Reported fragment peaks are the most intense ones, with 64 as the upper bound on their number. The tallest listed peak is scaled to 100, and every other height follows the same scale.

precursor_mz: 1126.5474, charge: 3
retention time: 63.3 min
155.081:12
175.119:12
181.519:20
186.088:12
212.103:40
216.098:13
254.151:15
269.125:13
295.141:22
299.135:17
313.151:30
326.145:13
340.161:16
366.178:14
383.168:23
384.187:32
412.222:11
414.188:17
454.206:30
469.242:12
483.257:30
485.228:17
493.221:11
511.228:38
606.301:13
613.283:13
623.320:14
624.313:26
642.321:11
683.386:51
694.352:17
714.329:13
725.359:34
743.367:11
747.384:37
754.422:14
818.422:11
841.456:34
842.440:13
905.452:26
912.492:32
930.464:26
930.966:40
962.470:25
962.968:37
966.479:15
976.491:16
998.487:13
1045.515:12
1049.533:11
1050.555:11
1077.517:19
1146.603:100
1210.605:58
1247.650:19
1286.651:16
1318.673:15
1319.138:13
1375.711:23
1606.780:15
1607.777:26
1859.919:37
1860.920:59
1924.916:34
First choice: SGAGAGAGLTPNTAVGTAPGVC[Carbamidomethyl]AGATPHASAPGM[Oxidation]LASR
Confidence in the match: 0.90
Mods: carbamidomethylation on C22 and oxidation on M34 | Calculated mass: 3376.6252 Da | Error: -1.4 ppm | Matched intensity: 70% | Bonds covered: 10 of 37 | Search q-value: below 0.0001 | Neutral mass: 3376.620 Da | Order not shown by the fragments: S1-A3, G4-L9, P11-A18, P19-T26, P27-H28, P32-S37
Peak annotations: y1 at 175.119, y7 at 747.384, y8 at 818.422, y9 at 905.452, y10 at 976.491, y12 at 1210.605, y20^2 at 962.470, b3 at 216.098, b9 at 642.321, b10 at 743.367, y7-CH4SO at 683.386, y8-CH4SO at 754.422, y9-CH4SO at 841.456, y10-CH4SO at 912.492, y12-CH4SO at 1146.603, y13-CH4SO at 1247.650, y15-CH4SO at 1375.711, y17-CH4SO at 1606.780, y20-CH4SO at 1859.919, y20-CH4SO^2 at 930.464, b5-H2O at 326.145, b6-H2O at 383.168, b7-H2O at 454.206, b8-H2O at 511.228, b9-H2O at 624.313, b10-H2O at 725.359, internal GAG at 186.088, internal PGV at 254.151, internal TPN-H2O at 295.141, internal TPN at 313.151, internal PNTA at 384.187, internal PNTAV at 483.257, y20-CH4SO^2 iso1 at 930.966, y20^2 iso1 at 962.968, y17-CH4SO iso1 at 1607.777, y20-CH4SO iso1 at 1860.920

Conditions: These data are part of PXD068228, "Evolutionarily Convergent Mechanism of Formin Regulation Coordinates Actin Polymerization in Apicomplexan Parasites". Source species: Toxoplasma gondii ME49. Digestion enzyme: trypsin. The instrument in this experiment was Orbitrap Eclipse.